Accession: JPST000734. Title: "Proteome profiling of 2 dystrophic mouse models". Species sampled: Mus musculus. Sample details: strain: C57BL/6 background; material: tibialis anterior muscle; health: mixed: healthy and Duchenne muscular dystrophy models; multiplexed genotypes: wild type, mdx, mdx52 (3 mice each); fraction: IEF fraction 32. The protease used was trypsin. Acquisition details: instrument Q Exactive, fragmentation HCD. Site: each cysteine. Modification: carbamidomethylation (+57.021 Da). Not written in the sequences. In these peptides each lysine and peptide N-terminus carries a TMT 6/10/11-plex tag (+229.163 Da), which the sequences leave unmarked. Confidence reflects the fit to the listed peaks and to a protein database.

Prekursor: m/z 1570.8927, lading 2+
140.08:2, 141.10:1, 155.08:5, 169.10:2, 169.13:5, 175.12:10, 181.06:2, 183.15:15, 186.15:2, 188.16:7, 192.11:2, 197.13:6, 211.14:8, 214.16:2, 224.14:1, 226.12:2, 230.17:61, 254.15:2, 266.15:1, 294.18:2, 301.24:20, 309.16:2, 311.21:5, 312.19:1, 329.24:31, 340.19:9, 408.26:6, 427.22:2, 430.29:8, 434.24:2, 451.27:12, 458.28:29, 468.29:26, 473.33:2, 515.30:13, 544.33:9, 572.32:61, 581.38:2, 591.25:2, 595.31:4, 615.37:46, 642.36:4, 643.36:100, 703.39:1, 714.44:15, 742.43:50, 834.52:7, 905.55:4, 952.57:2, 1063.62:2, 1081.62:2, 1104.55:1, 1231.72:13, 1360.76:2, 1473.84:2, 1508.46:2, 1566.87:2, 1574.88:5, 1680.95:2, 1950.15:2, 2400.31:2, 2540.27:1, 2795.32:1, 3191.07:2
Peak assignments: 175.12 [y1 +R]; 468.29 [y4 +PPV]; 581.38 [y5 +I]; 834.52 [y8 +PGV]; 905.55 [y9 +A]; 1063.62 [y11 +GT]; 1231.72 [y13 +PA]; 1360.76 [y14 +E]; 1473.84 [y15 +I]; 1574.88 [y16 +T]; 329.24 [b1 +V]; 458.28 [b2 +E]; 515.30 [b3 +G]; 572.32 [b4 +G]; 643.36 [b5 +A]; 742.43 [b6 +V]; 952.57 [b8 +PL]; 1081.62 [b9 +E]; 451.27 [y4-NH3]; 301.24 [a1]; 430.29 [a2]; 544.33 [a4]; 615.37 [a5]; 714.44 [a6]; 141.10 [int(PA-CO)]; 155.08 [int(PG)]; 169.10 [int(PA)]; 169.13 [int(VP-CO)]; 183.15 [int(PL-CO)]; 197.13 [int(VP)]; 211.14 [int(PL)]; 226.12 [int(PAG)]; 254.15 [int(PGV)]; 294.18 [int(PPV)]; 340.19 [int(PLE)]; 427.22 [int(PLES)]; 230.17 [whole tag]
Best hit: VEGGAVPLESSVLVTIEPAGTAPGVIPPVR [0.99]
Calculated mass: 3139.7696 Da
Mass error: +0.4 ppm
Matched intensity: 90%
Bonds covered: 18 of 29
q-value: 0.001
Observed mass: 3139.771 Da